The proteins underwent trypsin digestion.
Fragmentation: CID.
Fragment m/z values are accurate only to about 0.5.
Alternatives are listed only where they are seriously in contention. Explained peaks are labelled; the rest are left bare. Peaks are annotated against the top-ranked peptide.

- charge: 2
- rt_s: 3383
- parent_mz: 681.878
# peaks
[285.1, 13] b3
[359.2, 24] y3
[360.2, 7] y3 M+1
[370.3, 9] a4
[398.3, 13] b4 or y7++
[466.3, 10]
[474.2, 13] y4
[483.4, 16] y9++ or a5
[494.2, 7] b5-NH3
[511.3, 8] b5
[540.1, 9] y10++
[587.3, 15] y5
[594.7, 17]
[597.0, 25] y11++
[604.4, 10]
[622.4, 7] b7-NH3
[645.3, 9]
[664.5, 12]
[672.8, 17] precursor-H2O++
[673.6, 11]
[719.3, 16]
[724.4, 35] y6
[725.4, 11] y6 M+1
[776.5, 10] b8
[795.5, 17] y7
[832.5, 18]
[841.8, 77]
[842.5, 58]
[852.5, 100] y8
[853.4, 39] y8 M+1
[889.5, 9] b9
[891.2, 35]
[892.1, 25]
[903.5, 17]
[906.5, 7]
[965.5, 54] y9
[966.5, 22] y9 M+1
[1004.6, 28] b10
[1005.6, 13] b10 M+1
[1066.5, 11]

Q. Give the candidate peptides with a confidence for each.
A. GLNILGAHIDSPR - 0.99